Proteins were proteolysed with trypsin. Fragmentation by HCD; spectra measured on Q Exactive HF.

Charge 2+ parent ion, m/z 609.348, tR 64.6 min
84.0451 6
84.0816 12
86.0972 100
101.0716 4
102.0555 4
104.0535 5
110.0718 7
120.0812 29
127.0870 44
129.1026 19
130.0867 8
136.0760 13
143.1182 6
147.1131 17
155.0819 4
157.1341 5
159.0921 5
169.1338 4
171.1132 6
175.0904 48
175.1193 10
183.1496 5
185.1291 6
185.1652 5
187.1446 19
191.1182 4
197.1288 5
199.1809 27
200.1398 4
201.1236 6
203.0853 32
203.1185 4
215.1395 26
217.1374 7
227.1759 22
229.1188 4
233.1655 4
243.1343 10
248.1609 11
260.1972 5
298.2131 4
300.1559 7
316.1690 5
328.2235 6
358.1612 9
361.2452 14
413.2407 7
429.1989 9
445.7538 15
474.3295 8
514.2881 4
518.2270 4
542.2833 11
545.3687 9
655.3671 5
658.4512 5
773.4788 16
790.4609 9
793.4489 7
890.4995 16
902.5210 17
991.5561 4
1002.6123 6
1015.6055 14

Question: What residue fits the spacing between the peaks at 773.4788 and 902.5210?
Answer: The residue mass of glutamate (E) is 129.0426, which matches the gap of 129.0422.

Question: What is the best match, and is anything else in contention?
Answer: AMLEDIAILTK (confidence 0.99)

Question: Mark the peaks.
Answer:
84.05 → Imm-E-18
84.08 → Imm-K-17
86.10 → Imm-L/I
102.06 → Imm-E
104.05 → Imm-M
129.10 → y1-18
130.09 → y1-17
147.11 → y1
157.13 → internal-IA-28
175.09 → a2
185.13 → internal-IA
187.14 → internal-LT-28
197.13 → internal-LT-18
199.18 → internal-IL-28
201.12 → internal-DI-28
203.09 → b2
215.14 → internal-LT
227.18 → internal-IL
229.12 → internal-DI
243.13 → internal-LE
248.16 → y2
298.21 → internal-IAI
300.16 → internal-DIA
316.17 → b3
328.22 → internal-ILT
358.16 → internal-LED
361.25 → y3
413.24 → internal-DIAI
429.20 → internal-EDIA
474.33 → y4
545.37 → y5
658.45 → y6
773.48 → y7
902.52 → y8
1015.61 → y9

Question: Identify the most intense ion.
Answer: The signal at m/z 86.0972 corresponds to Imm-L/I, namely the immonium ion of leucine or isoleucine.

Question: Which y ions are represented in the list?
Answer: y1, y2, y3, y4, y5, y6, y7, y8 and y9.

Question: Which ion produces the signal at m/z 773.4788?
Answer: That's y7 at m/z 773.4788, in other words the last 7 residues (DIAILTK), charge 1+.